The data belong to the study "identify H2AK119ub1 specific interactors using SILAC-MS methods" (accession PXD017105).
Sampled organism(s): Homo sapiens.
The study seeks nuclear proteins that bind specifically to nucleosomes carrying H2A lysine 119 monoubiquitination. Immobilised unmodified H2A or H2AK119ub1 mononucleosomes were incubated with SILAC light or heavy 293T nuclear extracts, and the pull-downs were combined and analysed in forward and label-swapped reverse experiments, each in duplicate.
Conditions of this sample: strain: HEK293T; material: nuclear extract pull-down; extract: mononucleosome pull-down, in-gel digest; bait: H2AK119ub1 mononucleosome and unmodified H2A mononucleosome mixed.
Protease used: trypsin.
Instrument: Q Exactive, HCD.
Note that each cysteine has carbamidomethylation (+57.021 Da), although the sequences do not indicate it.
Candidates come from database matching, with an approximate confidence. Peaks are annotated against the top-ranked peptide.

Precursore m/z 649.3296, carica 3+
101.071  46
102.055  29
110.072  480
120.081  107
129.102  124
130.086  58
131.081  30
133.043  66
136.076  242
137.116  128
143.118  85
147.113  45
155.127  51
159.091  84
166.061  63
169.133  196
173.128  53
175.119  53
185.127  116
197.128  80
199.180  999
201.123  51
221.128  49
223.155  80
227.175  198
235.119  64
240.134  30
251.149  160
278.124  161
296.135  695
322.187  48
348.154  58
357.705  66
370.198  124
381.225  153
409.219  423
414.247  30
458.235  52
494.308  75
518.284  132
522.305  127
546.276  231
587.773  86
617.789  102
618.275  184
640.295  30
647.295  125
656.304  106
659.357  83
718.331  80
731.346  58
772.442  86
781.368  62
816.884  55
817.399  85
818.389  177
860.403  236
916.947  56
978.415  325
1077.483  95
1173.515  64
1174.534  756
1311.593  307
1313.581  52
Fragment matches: 199.180 is a2, 1174.534 is y9, 296.135 is internal-SAH, 110.072 is imm H, 409.219 is internal-ISAH, 978.415 is y7, 1311.593 is y10, 860.403 is y14²⁺, 227.175 is b2, 169.133 is internal-PV-CO, 618.275 is y4, 818.389 is y6, 278.124 is internal-SAH-H2O, 251.149 is internal-HI, 522.305 is b5, 647.295 is y10-H2O²⁺, 185.127 is y1, 656.304 is y10²⁺, 1077.483 is y8, 587.773 is y9²⁺, 772.442 is b7, 159.091 is imm W, 197.128 is internal-PV, 223.155 is internal-HI-CO, 494.308 is a5, 133.043 is imm C(cam), 235.119 is internal-HP, 781.368 is y12²⁺, 731.346 is y5, 916.947 is y15²⁺, 816.884 is y13²⁺, 173.128 is internal-IS-CO, 458.235 is y3, 201.123 is internal-IS, 322.187 is internal-AHI
Candidates:
- IISAHIHPVCSLCWSR[Label:13C(6)15N(4)]: 0.99
Modified residues: a heavy SILAC label on R16
Formula: C79[13C]6H134N22[15N]4O22S2
Calculated mass: 1944.9690 Da
Precursor error: -1.0 ppm
Cleavages seen: 14 of 15
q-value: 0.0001
From protein: Retinoblastoma-binding protein 5 (RBBP5, Q15291)
Protein positions: 61-76
Observed mass: 1944.967 Da
Stretches of unproven order: W14-S15